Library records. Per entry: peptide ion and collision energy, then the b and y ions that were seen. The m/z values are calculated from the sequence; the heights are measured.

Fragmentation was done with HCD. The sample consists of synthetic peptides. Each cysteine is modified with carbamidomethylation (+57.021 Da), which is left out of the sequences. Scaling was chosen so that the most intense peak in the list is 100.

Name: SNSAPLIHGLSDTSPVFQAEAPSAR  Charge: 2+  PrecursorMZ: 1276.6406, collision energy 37
175.119 29 y1
202.082 30 b2
246.156 5 y2
289.114 29 b3
333.188 3 y3
360.151 21 b4
430.241 61 y4
457.204 17 b5
501.278 100 y5
570.288 26 b6
630.321 20 y6
647.325 2 b13²⁺
683.372 13 b7
701.358 29 y7
739.368 2 b15²⁺
820.431 19 b8
829.416 22 y8
877.453 14 b9
926.465 6 b18²⁺
935.458 32 y18²⁺
976.485 31 y9
990.537 8 b10
992.000 3 y19²⁺
1075.553 5 y10
1077.569 3 b11
1097.069 12 y21²⁺
1172.606 66 y11
1192.596 7 b12
1259.638 29 y12
1293.643 2 b13
1360.686 62 y13
1380.675 3 b14
1475.713 15 y14
1477.728 3 b15
1562.745 36 y15
1576.797 2 b16
1675.829 17 y16
1732.850 58 y17
1869.909 32 y18
1982.993 4 y19

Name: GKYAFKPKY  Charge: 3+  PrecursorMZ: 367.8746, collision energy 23
182.081 31 y1
186.124 30 b2
204.118 9 y3²⁺
268.166 2 y4²⁺
310.176 11 y2
341.700 7 y5²⁺
348.197 5 b6²⁺
349.187 12 b3
377.218 12 y6²⁺
396.724 1 b7²⁺
407.229 97 y3
420.224 20 b4
458.750 100 y7²⁺
460.771 21 b8²⁺
522.797 4 y8²⁺
535.324 14 y4
567.293 28 b5
682.392 19 y5
695.388 4 b6
753.429 20 y6

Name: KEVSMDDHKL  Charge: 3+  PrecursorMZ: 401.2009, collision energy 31
132.102 45 y1
199.132 38 y3²⁺
256.645 51 y4²⁺
258.145 23 b2
260.197 87 y2
357.213 42 b3
379.679 23 y6²⁺
397.256 100 y3
423.195 28 y7²⁺
444.245 68 b4
472.729 11 y8²⁺
512.283 43 y4
627.310 100 y5
690.313 13 b6
758.350 28 y6
845.382 94 y7
942.399 11 b8

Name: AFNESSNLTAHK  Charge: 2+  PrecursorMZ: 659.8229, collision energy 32
147.113 11 y1
219.113 48 b2
284.172 41 y2
333.156 23 b3
355.209 22 y3
429.227 4 y8²⁺
456.257 29 y4
462.198 7 b4
493.749 4 y9²⁺
549.230 2 b5
550.770 21 y10²⁺
569.341 12 y5
624.304 14 y11²⁺
683.383 16 y6
770.416 47 y7
857.448 100 y8
863.389 3 b8
986.490 46 y9
1100.533 65 y10
1247.601 1 y11

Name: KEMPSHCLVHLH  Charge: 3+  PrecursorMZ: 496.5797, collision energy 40
156.077 100 y1
258.145 2 b2
269.161 18 y2
355.668 2 b6²⁺
389.185 5 b3
406.220 10 y3
435.683 2 b7²⁺
458.235 5 y7²⁺
492.225 2 b8²⁺
501.751 2 y8²⁺
505.288 4 y4
550.277 4 y9²⁺
573.270 3 b5
618.372 4 y5
710.329 3 b6
778.403 6 y6
983.444 1 b8
1002.494 2 y8
1082.512 5 b9
1099.547 2 y9

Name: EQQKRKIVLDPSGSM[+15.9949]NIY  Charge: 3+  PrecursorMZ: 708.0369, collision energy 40
182.081 50 y1
258.108 19 b2
295.165 9 y2
386.167 3 b3
399.733 4 b6²⁺
456.275 6 b7²⁺
505.809 23 b8²⁺
562.351 23 b9²⁺
619.864 100 b10²⁺
668.391 10 b11²⁺
670.363 14 b5
711.907 14 b12²⁺
740.418 29 b13²⁺
783.934 30 b14²⁺
798.458 10 b6
857.451 6 b15²⁺
911.542 12 b7
914.473 7 b16²⁺
1010.611 17 b8
1123.695 17 b9
1238.722 90 b10
1479.828 3 b13